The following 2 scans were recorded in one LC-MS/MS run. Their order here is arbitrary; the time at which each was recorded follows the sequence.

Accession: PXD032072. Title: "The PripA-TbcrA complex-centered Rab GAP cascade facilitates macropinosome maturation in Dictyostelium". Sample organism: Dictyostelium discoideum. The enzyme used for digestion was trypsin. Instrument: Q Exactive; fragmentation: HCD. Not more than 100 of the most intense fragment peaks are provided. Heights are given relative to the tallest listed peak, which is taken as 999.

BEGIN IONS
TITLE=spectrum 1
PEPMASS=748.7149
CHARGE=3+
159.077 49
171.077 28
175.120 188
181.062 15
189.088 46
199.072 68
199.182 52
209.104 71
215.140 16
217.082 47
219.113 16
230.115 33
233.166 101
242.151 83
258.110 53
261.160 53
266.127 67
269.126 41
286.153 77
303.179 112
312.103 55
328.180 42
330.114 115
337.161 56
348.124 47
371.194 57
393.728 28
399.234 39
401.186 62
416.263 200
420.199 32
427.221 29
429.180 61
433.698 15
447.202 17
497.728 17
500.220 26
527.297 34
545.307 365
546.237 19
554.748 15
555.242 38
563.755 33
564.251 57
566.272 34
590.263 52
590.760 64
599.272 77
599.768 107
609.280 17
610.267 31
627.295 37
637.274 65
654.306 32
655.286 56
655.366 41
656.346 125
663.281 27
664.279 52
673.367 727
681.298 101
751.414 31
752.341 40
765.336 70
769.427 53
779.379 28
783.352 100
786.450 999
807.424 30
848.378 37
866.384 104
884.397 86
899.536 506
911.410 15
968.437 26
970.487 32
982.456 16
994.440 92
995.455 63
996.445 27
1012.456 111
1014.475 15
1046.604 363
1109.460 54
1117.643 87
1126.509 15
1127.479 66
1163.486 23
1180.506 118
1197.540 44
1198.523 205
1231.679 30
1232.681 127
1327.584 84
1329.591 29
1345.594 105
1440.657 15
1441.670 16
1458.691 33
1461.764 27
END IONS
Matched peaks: 175.120 y1 | 303.179 y2 | 416.263 y3 | 545.307 y4 | 673.367 y5 | 786.450 y6 | 393.728 y6++ | 899.536 y7 | 1046.604 y8 | 1117.643 y9 | 1232.681 y10 | 1461.764 y12 | 217.082 b2 | 348.124 b3 | 655.286 b6 | 783.352 b7 | 884.397 b8 | 1012.456 b9 | 1127.479 b10 | 564.251 b10++ | 1198.523 b11 | 599.768 b11++ | 1345.594 b12 | 1458.691 b13 | 286.153 y2-NH3 | 399.234 y3-NH3 | 527.297 y4-H2O | 656.346 y5-NH3 | 328.180 y5-H2O++ | 769.427 y6-NH3 | 199.072 b2-H2O | 330.114 b3-H2O | 429.180 b4-H2O | 500.220 b5-H2O | 637.274 b6-H2O | 765.336 b7-H2O | 866.384 b8-H2O | 433.698 b8-H2O++ | 994.440 b9-H2O | 497.728 b9-H2O++ | 1109.460 b10-H2O | 555.242 b10-H2O++ | 1180.506 b11-H2O | 590.760 b11-H2O++ | 1327.584 b12-H2O | 1440.657 b13-H2O | 189.088 a2 | 627.295 a6 | 209.104 internal-AH | 219.113 internal-AF | 230.115 internal-QT | 233.166 internal-FL-CO | 242.151 internal-LQ | 258.110 internal-QE | 261.160 internal-FL | 266.127 internal-HQ | 337.161 internal-AHQ | 371.194 internal-LQE | 1441.670 b13-H2O 13C
ID: ESMVAHQTQN(+0.98)AFLLQEIQR (confident, 99%)
RT (min): 50.1

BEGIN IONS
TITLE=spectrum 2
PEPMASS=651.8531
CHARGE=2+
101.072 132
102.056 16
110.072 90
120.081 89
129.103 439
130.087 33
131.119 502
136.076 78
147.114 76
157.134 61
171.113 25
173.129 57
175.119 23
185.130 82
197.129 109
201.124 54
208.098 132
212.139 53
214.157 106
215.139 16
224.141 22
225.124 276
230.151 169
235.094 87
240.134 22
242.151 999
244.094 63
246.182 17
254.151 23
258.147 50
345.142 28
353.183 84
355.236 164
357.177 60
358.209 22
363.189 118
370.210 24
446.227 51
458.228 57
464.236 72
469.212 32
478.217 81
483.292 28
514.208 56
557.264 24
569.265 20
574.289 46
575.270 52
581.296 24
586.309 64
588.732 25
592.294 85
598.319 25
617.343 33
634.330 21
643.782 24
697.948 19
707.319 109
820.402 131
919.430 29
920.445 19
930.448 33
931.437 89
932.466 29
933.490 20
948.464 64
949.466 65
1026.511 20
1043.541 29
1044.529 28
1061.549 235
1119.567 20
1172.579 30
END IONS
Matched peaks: 235.094 y2 | 363.189 y3 | 464.236 y4 | 592.294 y5 | 707.319 y6 | 820.402 y7 | 948.464 y8 | 1061.549 y9 | 242.151 b2 | 355.236 b3 | 483.292 b4 | 446.227 y4-H2O | 574.289 y5-H2O | 575.270 y5-NH3 | 930.448 y8-H2O | 931.437 y8-NH3 | 1043.541 y9-H2O | 1044.529 y9-NH3 | 1172.579 y10-NH3 | 586.309 y10-H2O++ | 224.141 b2-H2O | 225.124 b2-NH3 | 214.157 a2 | 212.139 internal-TK-H2O | 230.151 internal-TK | 244.094 internal-DQ | 345.142 internal-DQT | 357.177 internal-QLD | 358.209 internal-QTK | 370.210 internal-QLQ | 458.228 internal-LDQT | 101.072 Q immonium | 949.466 y8 13C
ID: LQLQLDQTKTD (confident, 99%)
RT (min): 38.0